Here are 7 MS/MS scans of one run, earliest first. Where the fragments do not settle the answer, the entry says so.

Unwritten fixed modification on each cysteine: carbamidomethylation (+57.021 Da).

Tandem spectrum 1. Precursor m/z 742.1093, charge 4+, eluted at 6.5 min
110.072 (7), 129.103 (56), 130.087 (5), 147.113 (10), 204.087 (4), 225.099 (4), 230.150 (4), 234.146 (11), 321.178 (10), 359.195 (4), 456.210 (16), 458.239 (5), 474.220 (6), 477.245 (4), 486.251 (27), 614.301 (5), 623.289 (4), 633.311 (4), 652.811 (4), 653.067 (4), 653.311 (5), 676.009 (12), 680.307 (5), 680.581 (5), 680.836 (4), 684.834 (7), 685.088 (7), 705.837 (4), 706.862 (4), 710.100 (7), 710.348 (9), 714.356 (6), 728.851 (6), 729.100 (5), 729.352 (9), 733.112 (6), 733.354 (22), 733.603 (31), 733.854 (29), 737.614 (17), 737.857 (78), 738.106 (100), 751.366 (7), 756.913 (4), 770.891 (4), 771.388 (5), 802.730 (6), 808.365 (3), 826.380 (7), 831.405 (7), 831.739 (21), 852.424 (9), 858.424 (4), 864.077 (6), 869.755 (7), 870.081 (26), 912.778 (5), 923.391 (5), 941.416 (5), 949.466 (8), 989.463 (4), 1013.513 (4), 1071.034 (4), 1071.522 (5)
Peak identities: 147.113 (y1 +K), 234.146 (y2 +S), 321.178 (y3 +S), 458.239 (y4 +H), 486.251 (y8^2), 706.862 (y12^2), 770.891 (y13^2 +Q), 852.424 (y14^2 +Y), 614.301 (y15^3 +H), 949.466 (y16^2 +G), 633.311 (y16^3), 1013.513 (y17^2 +K), 676.009 (y17^3), 831.405 (y21^3), 869.755 (y22^3 +N[Deamidated]), 359.195 (b3 +ETK), 474.220 (b4 +N[Deamidated]), 826.380 (b7 +SHQ), 129.103 (y1-H2O), 130.087 (y1-NH3), 477.245 (y8-H2O^2), 456.210 (b4-H2O), 680.307 (b6-H2O), 808.365 (b7-H2O), 923.391 (b8-NH3), 623.289 (b11-NH3^2), 989.463 (b17-NH3^2), 737.614 (precursor-H2O^4), 737.857 (precursor-NH3^4), 225.099 (int. SH), 230.150 (int. TK), 110.072 (imm. H), 738.106 (precursor-NH3^4 M+1), 771.388 (y13^2 M+1), 831.739 (y21^3 M+1)
Possible sequences:
1. ETKN[Deamidated]SHQNKGHYQNVVEVREEHSSK, high

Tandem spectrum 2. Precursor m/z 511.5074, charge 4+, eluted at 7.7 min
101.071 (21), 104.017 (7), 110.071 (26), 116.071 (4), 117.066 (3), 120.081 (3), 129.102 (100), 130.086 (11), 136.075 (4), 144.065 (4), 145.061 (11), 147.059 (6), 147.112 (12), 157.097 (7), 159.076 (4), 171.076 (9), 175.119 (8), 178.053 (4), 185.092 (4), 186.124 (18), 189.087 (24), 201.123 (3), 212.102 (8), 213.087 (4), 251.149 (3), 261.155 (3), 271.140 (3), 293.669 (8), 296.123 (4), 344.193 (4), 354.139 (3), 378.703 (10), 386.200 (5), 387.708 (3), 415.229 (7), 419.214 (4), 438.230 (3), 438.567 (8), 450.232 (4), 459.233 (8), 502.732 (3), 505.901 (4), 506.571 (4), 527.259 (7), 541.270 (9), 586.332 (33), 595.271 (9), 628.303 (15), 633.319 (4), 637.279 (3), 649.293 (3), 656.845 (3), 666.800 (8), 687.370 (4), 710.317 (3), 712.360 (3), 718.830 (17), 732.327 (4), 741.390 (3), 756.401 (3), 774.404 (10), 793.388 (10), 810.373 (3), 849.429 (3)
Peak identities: 147.112 (y1 +K), 541.270 (y4 +HEQ), 271.140 (y4^2), 628.303 (y5 +S), 741.390 (y6 +L), 656.845 (y11^2), 438.230 (y11^3), 793.388 (y14^2 +SAD), 186.124 (b2 +GK), 595.271 (b12^2), 129.102 (y1-H2O), 130.086 (y1-NH3), 386.200 (y3-H2O), 527.259 (b6-H2O), 344.193 (int. SKQ), 354.139 (int. SHE), 101.071 (imm. Q), 110.071 (imm. H)
Possible sequences:
1. GKSGQSADSKQDLLSHEQK, high

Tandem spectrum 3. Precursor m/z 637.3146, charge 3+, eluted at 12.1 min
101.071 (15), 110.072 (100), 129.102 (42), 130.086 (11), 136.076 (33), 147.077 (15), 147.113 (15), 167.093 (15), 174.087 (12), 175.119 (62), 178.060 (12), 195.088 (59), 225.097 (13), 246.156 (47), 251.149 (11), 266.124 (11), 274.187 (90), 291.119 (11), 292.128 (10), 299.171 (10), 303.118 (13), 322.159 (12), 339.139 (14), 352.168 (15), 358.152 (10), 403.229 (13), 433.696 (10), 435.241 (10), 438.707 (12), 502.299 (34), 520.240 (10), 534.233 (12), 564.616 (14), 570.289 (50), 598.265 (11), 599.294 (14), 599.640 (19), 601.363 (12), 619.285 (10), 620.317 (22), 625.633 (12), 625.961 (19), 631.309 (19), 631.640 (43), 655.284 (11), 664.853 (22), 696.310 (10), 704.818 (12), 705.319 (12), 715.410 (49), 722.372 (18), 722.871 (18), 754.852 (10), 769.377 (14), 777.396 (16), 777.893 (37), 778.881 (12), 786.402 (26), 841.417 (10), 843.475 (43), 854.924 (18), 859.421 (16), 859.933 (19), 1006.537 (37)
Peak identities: 175.119 (y1 +R), 274.187 (y2 +V), 403.229 (y3 +E), 502.299 (y4 +V), 601.363 (y5 +V), 715.410 (y6 +N), 843.475 (y7 +Q), 1006.537 (y8 +Y), 664.853 (y11^2 +KGH), 722.372 (y12^2 +N[Deamidated]), 786.402 (y13^2 +Q), 854.924 (y14^2 +H), 570.289 (y14^3), 339.139 (b3 +NSH), 534.233 (b9^2), 598.265 (b10^2 +Q), 655.284 (b11^2 +N), 704.818 (b12^2 +V), 777.396 (y13-H2O^2), 777.893 (y13-NH3^2), 225.097 (b4-H2O^2), 696.310 (b12-NH3^2), 859.421 (b15-H2O^2), 174.087 (a2), 631.309 (precursor-H2O^3), 631.640 (precursor-NH3^3), 167.093 (int. GH-CO), 195.088 (int. GH), 266.124 (int. HQ), 292.128 (int. YQ), 358.152 (int. GHY), 101.071 (imm. Q), 110.072 (imm. H), 136.076 (imm. Y), 705.319 (b12^2 M+1), 722.871 (y12^2 M+1)
Possible sequences:
1. NSHQN[Deamidated]KGHYQNVVEVR, high

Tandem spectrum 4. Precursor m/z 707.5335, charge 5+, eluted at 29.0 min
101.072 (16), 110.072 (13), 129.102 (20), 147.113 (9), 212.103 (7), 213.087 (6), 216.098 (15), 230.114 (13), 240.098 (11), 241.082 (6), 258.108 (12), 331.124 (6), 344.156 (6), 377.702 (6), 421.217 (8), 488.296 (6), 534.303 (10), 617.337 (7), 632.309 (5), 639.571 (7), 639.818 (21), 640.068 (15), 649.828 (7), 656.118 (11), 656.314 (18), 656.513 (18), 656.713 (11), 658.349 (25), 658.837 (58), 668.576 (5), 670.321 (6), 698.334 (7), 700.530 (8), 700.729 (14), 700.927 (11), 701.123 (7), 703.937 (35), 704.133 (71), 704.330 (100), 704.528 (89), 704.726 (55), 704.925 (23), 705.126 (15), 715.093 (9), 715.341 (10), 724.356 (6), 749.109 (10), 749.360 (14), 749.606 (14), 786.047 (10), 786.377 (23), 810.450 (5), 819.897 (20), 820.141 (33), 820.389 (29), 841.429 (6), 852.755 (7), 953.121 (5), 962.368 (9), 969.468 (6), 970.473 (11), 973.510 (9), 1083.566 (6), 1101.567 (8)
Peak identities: 488.296 (y4), 617.337 (y5 +E), 377.702 (y6^2 +H), 841.429 (y7 +S), 421.217 (y7^2), 534.303 (y9^2 +LL), 786.047 (y21^3), 656.118 (y29^5), 258.108 (b2 +QE), 240.098 (b2-H2O), 241.082 (b2-NH3), 962.368 (b8-NH3), 101.072 (a1), 230.114 (a2), 703.937 (precursor-H2O^5), 704.133 (precursor-NH3^5), 331.124 (int. GESG), 110.072 (imm. H), 656.314 (y29^5 M+1), 656.513 (y29^5 M+2), 656.713 (y29^5 M+3), 704.330 (precursor-NH3^5 M+1), 704.528 (precursor-NH3^5 M+2), 704.726 (precursor-NH3^5 M+3), 786.377 (y21^3 M+1)
Possible sequences:
1. QEPWHGEN[Deamidated]AKGESGQSTNREQDLLSHEQKGR, low
2. QEPWHGENAKGESGQSTN[Deamidated]REQDLLSHEQKGR, very low
3. QEPWHGENAKGESGQSTNREQ[Deamidated]DLLSHEQKGR, very low
The fragments leave the site open.

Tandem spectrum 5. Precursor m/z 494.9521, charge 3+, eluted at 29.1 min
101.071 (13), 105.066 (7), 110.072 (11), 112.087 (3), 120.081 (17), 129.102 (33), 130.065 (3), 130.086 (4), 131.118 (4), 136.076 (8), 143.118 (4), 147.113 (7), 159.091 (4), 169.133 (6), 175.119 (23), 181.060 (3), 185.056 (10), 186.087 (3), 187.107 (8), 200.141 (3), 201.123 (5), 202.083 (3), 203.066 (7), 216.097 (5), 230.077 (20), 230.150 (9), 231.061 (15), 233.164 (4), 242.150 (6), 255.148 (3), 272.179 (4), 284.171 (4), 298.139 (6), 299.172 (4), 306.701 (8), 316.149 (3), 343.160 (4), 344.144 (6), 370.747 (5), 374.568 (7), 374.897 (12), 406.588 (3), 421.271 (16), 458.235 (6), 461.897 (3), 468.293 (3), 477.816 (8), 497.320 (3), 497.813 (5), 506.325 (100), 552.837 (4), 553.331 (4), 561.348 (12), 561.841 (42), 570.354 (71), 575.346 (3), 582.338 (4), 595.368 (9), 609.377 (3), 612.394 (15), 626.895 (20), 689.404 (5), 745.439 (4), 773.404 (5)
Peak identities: 175.119 (y1 +R), 612.394 (y5), 306.701 (y5^2), 370.747 (y6^2 +K), 421.271 (y7^2 +T), 477.816 (y8^2 +I), 506.325 (y9^2 +G), 570.354 (y10^2 +Q), 626.895 (y11^2 +I), 231.061 (b2 +DN[Deamidated]), 344.144 (b3 +I), 595.368 (y5-NH3), 497.320 (y9-H2O^2), 497.813 (y9-NH3^2), 561.348 (y10-H2O^2), 561.841 (y10-NH3^2), 203.066 (a2), 316.149 (a3), 186.087 (int. QG), 230.150 (int. TK), 242.150 (int. IQ), 299.172 (int. IQG), 101.071 (imm. Q), 112.087 (imm. R-NH3)
Possible sequences:
1. DN[Deamidated]IQGITKPAIRR, very high

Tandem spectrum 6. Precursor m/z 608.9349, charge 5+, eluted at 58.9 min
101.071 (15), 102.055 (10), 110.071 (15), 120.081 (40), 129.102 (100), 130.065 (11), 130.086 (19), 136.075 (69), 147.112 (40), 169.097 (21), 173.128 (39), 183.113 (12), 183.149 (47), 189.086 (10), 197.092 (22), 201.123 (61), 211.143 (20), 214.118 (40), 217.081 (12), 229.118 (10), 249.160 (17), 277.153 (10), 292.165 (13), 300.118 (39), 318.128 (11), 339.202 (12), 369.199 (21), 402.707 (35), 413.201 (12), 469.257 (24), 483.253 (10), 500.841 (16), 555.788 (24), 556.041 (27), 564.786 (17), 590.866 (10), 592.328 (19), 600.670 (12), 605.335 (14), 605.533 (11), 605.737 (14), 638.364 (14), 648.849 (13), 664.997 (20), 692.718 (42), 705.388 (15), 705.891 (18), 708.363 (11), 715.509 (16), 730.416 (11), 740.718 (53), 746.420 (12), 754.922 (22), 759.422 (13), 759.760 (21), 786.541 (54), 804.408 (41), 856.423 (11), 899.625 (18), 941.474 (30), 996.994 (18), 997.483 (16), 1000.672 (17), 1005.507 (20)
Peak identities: 147.112 (y1 +K), 592.328 (y6), 804.408 (y8 +PD), 402.707 (y8^2), 941.474 (y9 +H), 648.849 (y12^2 +KQV), 705.388 (y13^2 +L), 754.922 (y14^2 +V), 600.670 (y16^3 +YK), 638.364 (y17^3 +I), 692.718 (y18^3 +Y), 730.416 (y19^3 +I), 759.422 (y20^3 +S), 483.253 (b8^2), 564.786 (b9^2 +Y), 746.420 (b18^3), 129.102 (y1-H2O), 130.086 (y1-NH3), 605.335 (precursor-H2O^5), 605.533 (precursor-NH3^5), 101.071 (imm. Q), 102.055 (imm. E), 110.071 (imm. H), 136.075 (imm. Y), 605.737 (precursor-NH3^5 M+1), 705.891 (y13^2 M+1), 759.760 (y20^3 M+1)
Possible sequences:
1. TRKESYSIYIYKVLKQVHPDTGISSK, high

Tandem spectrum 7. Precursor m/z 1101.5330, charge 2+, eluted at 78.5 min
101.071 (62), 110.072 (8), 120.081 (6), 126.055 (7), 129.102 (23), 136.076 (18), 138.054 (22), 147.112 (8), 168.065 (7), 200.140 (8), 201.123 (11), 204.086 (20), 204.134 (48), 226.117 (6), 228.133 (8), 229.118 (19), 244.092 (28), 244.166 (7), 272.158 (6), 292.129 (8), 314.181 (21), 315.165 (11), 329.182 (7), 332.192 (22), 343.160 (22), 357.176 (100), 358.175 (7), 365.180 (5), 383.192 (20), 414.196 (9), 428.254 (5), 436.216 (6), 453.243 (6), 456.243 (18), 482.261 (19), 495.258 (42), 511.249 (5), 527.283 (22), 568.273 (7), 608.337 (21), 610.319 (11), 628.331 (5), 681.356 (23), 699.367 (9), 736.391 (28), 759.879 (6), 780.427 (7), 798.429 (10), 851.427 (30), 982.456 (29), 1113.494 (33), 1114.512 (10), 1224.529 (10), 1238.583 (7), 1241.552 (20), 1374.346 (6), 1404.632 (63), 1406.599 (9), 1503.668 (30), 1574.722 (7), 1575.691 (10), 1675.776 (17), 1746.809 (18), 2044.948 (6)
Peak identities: 147.112 (y1 +K), 204.134 (y2 +G), 332.192 (y3 +Q), 495.258 (y4 +Y), 608.337 (y5 +L), 736.391 (y6 +Q), 851.427 (y7 +D), 982.456 (y8 +M), 1113.494 (y9 +M), 1241.552 (y10 +Q), 1404.632 (y11 +Y), 1503.668 (y12 +V), 1574.722 (y13 +A), 1675.776 (y14 +T), 1746.809 (y15 +A), 229.118 (b2 +LD), 357.176 (b3 +Q), 456.243 (b4 +V), 527.283 (b5 +A), 628.331 (b6 +T), 699.367 (b7 +A), 798.429 (b8 +V), 129.102 (y1-H2O), 314.181 (y3-H2O), 315.165 (y3-NH3), 1224.529 (y10-NH3), 610.319 (b6-H2O), 681.356 (b7-H2O), 780.427 (b8-H2O), 201.123 (a2), 329.182 (a3), 200.140 (int. QV-CO), 228.133 (int. QV), 244.092 (int. DQ), 272.158 (int. VAT), 292.129 (int. YQ), 343.160 (int. DQV), 414.196 (int. DQVA), 101.071 (imm. Q), 136.076 (imm. Y)
Possible sequences:
1. LDQVATAVYQMMDQLYQGK, very high

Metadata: The specimen is from Homo sapiens. Part of the Human Proteome Project chromosome-centric effort to find missing proteins in ejaculated human spermatozoa. Sperm proteins were fractionated and analysed by shotgun LC-MS/MS, with candidate missing proteins validated by targeted LC-SRM and antibody-based methods. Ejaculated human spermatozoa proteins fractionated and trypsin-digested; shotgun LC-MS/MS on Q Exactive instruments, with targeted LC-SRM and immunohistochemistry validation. The sample: material: ejaculated spermatozoa. Proteolysis: trypsin. Note that fragmentation was by HCD.